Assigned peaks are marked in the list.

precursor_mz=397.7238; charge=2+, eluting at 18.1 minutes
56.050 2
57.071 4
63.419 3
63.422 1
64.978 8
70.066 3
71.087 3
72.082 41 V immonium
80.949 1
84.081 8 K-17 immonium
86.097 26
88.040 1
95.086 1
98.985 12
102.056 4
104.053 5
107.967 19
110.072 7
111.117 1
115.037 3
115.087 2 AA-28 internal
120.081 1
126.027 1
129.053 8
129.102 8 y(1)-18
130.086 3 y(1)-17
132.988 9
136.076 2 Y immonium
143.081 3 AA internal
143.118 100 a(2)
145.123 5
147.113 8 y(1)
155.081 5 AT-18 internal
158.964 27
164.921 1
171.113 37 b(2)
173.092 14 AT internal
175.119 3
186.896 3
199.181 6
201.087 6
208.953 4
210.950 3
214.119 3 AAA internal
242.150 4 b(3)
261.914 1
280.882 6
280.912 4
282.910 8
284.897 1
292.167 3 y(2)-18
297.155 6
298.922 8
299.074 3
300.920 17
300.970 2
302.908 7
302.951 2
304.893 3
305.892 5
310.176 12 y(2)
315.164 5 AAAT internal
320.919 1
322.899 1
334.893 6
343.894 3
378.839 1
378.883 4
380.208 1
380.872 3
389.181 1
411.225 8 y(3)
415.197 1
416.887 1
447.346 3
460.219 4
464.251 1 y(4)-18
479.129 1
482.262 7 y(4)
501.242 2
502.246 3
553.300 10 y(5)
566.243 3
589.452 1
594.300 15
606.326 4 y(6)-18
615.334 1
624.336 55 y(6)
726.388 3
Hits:
#1 AVAAATYK | 99%
PTMs: none; Theoretical neutral mass: 793.4334 Da; Mass error: -0.4 ppm; Bond coverage: 6 of 7; Protein match: Spliceosome associated factor 3, U4/U6 recycling protein (SART3, Q15020); Taxon: Homo sapiens; Residues the ladder does not order: A1-V2

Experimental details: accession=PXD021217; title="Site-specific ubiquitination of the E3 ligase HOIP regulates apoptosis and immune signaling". The sample was taken from Homo sapiens. The sample: strain: HEK293T; material: cells; extract: GST-linear TUBE pulldown, in-gel tryptic digest. Enzymatic digestion was performed using trypsin. MS2 spectra: HCD, acquired on Q Exactive.